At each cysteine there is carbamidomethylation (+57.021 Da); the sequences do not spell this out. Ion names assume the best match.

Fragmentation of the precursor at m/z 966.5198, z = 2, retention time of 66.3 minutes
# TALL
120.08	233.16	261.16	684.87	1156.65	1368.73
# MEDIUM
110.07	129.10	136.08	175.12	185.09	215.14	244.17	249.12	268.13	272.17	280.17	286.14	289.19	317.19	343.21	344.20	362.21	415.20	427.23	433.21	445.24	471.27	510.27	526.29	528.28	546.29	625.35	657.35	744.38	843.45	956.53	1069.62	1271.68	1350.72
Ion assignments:
y1 +R	175.12
y2 +P	272.17
y3 +A	343.21
y4 +Q	471.27
y5 +W	657.35
y6 +S	744.38
y7 +V	843.45
y8 +L	956.53
y9 +L	1069.62
y10 +S	1156.65
y11 +N[Deamidated]	1271.68
y12 +P	1368.73
y12++	684.87
b2 +FL	261.16
b3 +T	362.21
y12-H2O	1350.72
b3-H2O	344.20
b4-H2O	445.24
b5-H2O	546.29
a2	233.16
internal LT	215.14
internal PN[Deamidated]SLL	526.29
internal PN[Deamidated]SLLV	625.35
imm(F)	120.08
Peptide: FLTTTPN[Deamidated]SLLVSWQAPR, near certain
Mods: deamidation on N7
Formula: C89H138N22O26
Monoisotopic mass: 1931.0153 Da
Mass error: +5.1 ppm
Explained intensity: 76%
Cleavages seen: 14 of 16
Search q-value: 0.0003
Protein match: Fibronectin (Fn1, P11276)
Organism: Mus musculus

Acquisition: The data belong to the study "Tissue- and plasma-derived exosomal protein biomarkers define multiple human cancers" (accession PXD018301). Organisms in this study: Homo sapiens and Mus musculus. Sample conditions: strain: 4T1 (breast cancer cell line); material: exosomes from cell culture supernatant; extract: sequential ultracentrifugation, tryptic digest. Protein cleavage by trypsin. Fragmentation was done with HCD.